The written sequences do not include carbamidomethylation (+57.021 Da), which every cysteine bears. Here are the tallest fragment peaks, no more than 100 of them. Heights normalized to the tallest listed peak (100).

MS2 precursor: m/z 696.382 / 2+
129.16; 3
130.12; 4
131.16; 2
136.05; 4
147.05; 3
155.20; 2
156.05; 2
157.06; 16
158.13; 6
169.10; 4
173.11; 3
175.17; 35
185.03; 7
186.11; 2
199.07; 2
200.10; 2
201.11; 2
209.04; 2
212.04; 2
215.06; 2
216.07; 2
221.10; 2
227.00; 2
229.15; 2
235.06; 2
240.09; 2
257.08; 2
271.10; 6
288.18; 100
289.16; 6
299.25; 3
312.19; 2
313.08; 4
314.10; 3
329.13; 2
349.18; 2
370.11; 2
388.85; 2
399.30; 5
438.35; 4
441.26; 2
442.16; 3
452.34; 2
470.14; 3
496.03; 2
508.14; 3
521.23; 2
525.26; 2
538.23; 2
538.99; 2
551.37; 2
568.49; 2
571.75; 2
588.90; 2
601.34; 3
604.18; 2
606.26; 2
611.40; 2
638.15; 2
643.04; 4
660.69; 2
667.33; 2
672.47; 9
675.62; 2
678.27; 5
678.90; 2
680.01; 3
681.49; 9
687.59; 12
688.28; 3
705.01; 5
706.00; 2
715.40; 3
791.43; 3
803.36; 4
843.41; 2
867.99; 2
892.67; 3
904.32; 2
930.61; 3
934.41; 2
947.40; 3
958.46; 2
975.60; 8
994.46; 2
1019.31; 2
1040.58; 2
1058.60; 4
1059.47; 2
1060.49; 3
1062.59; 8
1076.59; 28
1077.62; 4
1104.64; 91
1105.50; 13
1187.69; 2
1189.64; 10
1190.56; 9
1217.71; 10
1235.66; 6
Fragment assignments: nothing assigned
Rank 1: no peptide assigned

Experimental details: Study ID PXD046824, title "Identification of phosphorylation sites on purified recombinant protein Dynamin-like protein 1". Sample from Homo sapiens. Sample conditions: material: purified recombinant Drp1 protein; extract: in-gel trypsin digest. The instrument was Orbitrap Fusion. Fragments were measured at unit resolution, so match them within 0.5 m/z.